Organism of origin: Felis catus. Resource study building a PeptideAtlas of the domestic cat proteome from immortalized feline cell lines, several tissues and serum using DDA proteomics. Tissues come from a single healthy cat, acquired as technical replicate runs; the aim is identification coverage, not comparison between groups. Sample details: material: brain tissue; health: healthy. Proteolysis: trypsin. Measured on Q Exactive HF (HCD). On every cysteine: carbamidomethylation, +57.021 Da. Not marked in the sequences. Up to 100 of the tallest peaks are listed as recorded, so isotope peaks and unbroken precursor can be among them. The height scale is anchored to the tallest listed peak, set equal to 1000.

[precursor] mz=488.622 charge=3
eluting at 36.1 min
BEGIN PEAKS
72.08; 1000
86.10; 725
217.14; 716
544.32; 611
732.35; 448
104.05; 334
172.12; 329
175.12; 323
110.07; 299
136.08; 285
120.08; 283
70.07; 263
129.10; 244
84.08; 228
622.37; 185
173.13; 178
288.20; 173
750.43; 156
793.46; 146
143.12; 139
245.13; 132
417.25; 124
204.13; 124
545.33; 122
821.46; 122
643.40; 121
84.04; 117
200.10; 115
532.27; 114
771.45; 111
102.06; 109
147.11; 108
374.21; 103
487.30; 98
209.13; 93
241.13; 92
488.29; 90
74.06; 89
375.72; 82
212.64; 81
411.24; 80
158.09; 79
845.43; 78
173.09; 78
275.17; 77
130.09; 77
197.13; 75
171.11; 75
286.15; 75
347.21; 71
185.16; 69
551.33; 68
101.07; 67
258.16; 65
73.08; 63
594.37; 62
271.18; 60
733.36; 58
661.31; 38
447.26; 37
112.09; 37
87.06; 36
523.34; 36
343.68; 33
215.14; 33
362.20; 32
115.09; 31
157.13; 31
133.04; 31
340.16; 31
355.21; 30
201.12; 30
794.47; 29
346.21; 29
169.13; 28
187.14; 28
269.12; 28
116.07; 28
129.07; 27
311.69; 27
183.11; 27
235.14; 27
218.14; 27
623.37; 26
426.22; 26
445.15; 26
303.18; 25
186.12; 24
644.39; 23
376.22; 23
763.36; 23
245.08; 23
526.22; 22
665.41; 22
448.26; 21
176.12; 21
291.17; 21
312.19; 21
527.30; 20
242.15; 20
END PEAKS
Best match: TRPPVAAGAVGLAQR
Conf.: very strong, 99%
Modified residues: none | Calculated monoisotopic mass: 1462.8368 Da | Bonds covered: 11 of 14 | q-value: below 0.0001 | Protein: Medium-chain specific acyl-CoA dehydrogenase, mitochondrial (ALDH1A3, A0ABI7Y1A1) | Protein positions: 340-354 | Observed mass: 1462.844 Da
Explained peaks:
m/z 72.08: imm V
m/z 86.10: imm L/I
m/z 544.32: y(5)
m/z 175.12: y(1)
m/z 70.07: imm P
m/z 622.37: b(6)
m/z 750.43: b(8)
m/z 793.46: a(9)
m/z 143.12: VA-CO internal
m/z 545.33: y(5) 13C
m/z 821.46: b(9)
m/z 84.04: imm Q-NH3
m/z 200.10: AQ internal
m/z 771.45: y(8)
m/z 374.21: y(3)
m/z 241.13: b(2)-NH3
m/z 74.06: a(1)
m/z 375.72: b(8) 2+
m/z 411.24: b(9) 2+
m/z 158.09: y(1)-NH3
m/z 197.13: PV internal
m/z 171.11: VA internal
m/z 286.15: y(2)-NH3
m/z 347.21: b(7) 2+
m/z 551.33: b(5)
m/z 101.07: imm Q
m/z 258.16: b(2)
m/z 73.08: imm V 13C
m/z 594.37: a(6)
m/z 112.09: imm R-NH3
m/z 523.34: a(5)
m/z 355.21: b(3)
m/z 794.47: a(9) 13C
m/z 169.13: PV-CO internal
m/z 129.07: AG internal
m/z 311.69: b(6) 2+
m/z 303.18: y(2)
m/z 376.22: b(8) 2+ 13C
m/z 176.12: y(1) 13C
m/z 312.19: b(6) 2+ 13C
m/z 527.30: y(5)-NH3
m/z 242.15: VAA internal